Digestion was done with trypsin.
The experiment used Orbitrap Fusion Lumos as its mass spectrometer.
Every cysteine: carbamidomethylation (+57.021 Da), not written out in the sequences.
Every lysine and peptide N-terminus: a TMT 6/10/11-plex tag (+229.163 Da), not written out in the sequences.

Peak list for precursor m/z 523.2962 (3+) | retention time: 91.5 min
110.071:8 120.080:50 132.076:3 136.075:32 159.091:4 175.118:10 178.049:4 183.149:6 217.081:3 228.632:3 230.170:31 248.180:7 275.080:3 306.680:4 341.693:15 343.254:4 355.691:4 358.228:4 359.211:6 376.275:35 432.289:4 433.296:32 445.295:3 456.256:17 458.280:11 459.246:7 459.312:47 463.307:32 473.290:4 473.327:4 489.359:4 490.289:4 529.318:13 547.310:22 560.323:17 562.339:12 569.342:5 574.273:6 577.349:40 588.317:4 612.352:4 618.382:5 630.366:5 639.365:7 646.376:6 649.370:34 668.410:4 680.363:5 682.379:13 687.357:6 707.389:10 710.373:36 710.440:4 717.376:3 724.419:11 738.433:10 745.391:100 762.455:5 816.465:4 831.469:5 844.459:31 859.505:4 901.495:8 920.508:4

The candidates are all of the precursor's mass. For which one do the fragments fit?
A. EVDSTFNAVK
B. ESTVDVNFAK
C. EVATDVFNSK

Option: C; peptide: EVATDVFNSK.

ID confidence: almost certain
Ions assigned:
Imm-F 120.080
int TD 217.081
tag ion 230.170
b1 359.211
y1 376.275
y2-H2O 445.295
b2 458.280
y2 463.307
b3 529.318
y3-NH3 560.323
y3 577.349
b4-H2O 612.352
b4 630.366
y4-NH3 707.389
y4 724.419
b5 745.391
a6 816.465
b6 844.459
y6-H2O 920.508